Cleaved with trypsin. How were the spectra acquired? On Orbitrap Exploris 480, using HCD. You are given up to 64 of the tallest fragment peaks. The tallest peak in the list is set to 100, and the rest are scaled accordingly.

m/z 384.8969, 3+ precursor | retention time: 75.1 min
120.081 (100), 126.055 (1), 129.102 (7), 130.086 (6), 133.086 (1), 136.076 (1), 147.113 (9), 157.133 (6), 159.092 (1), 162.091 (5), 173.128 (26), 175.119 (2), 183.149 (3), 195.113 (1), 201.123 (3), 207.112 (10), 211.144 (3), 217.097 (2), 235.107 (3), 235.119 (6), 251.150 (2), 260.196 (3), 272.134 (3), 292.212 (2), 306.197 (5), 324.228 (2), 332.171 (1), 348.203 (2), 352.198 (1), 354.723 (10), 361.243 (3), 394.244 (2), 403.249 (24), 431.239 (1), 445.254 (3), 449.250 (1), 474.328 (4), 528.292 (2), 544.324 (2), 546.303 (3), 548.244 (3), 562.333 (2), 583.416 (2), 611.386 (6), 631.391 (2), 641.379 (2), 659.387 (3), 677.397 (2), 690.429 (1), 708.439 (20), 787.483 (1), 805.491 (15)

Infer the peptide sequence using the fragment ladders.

The precursor sits at m/z 384.8969 with charge 3+, so the neutral mass is 1151.669 Da.

Reading the y ions from the C-terminus, with water plus a proton (19.018) as the start:
y1 147.113: +128.095 = K
y2 260.196: +113.083 = L/I
y3 361.243: +101.047 = T
y4 474.328: +113.085 = L/I
y5 611.386: +137.058 = H
y6 708.439: +97.053 = P
y7 805.491: +97.052 = P
Mass difference, last y ion to MH+: 347.19 = residues not identified by this step

That gives (347.19 Da)PPHLTLK; these steps do not settle the rest. Leu and Ile weigh the same, so both are written L.

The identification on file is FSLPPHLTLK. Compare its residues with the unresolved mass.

347.19: FSL, 347.185 by calculation
Its calculated mass is 1151.670 Da, and the precursor gives 1151.669.

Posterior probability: 99%
Annotation: {"imm. F": 120.081, "y1-H2O": 129.102, "y1-NH3": 130.086, "y1": 147.113, "int. SL-CO": 173.128, "int. LP-CO": 183.149, "int. PP": 195.113, "int. SL": 201.123, "a2": 207.112, "int. LP": 211.144, "b2-H2O": 217.097, "b2": 235.107, "int. PH": 235.119, "int. HL": 251.150, "y2": 260.196, "y5++": 306.197, "int. PPH": 332.171, "int. PHL": 348.203, "int. HLT": 352.198, "y6++": 354.723, "y3": 361.243, "y7-H2O++": 394.244, "y7++": 403.249, "int. LPPH": 445.254, "int. PHLT": 449.250, "y4": 474.328, "int. PPHLT": 546.303, "int. PHLTL": 562.333, "y5": 611.386, "int. PPHLTL": 659.387, "y6-H2O": 690.429, "y6": 708.439, "y7-H2O": 787.483, "y7": 805.491}